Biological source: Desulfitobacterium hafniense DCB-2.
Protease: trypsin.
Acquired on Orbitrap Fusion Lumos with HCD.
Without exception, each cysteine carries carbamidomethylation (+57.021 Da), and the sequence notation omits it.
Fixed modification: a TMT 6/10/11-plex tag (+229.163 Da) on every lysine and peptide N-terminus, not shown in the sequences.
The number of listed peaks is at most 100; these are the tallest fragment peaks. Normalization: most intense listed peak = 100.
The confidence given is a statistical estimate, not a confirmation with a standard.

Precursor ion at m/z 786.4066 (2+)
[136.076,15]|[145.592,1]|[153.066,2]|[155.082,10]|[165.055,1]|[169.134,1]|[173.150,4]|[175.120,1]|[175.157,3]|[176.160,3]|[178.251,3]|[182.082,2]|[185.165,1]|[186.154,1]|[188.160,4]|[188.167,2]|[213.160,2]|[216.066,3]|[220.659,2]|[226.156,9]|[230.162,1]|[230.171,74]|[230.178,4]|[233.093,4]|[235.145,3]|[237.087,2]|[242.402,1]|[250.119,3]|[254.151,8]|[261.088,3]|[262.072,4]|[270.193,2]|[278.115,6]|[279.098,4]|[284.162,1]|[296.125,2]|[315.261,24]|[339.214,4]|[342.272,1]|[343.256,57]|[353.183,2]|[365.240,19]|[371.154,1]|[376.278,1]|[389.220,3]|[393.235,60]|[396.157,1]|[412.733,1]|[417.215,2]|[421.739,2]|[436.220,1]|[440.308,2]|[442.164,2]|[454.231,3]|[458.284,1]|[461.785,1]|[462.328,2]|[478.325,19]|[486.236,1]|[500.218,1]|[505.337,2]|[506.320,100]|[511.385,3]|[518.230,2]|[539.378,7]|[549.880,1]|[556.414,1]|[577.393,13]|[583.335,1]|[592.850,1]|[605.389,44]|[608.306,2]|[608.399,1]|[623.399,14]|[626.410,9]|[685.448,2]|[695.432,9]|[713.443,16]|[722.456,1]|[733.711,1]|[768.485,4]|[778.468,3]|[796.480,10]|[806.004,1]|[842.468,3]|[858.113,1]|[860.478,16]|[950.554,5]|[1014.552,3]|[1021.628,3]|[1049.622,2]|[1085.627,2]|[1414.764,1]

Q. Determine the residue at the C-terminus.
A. Residue: tyrosine (Y).

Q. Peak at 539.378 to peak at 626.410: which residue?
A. A gap of 87.032 fits serine (S), residue mass 87.032.

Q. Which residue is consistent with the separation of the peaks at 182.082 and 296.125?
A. The gap equals 114.043 and corresponds to asparagine (N), which has a residue mass of 114.043.

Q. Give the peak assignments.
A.
immonium Y	136.076
y1	182.082
tag ion	230.171
internal-PGV	254.151
y2-H2O	278.115
y2-NH3	279.098
internal-PVS	284.162
y2	296.125
a1	315.261
b1	343.256
internal-PGVY	417.215
b2	440.308
y3-NH3	442.164
a3	511.385
internal-PVSSM[Oxidation]	518.230
b3	539.378
b4-H2O	608.399
b4	626.410
a5	685.448
b5-H2O	695.432
b5	713.443
b6-CH4SO	796.480
b6-H2O	842.468
b6	860.478
b8-CH4SO	950.554
b8	1014.552
b9-CH4SO	1049.622

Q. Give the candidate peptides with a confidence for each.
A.
  IPVSSM[Oxidation]PGVYNY [99%]

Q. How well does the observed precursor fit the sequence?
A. Theoretical m/z 786.4025; mass error +5.2 ppm.

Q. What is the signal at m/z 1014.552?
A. The annotation at m/z 1014.552 is b8, which stands for the first 8 residues (IPVSSMPG), charge 1+.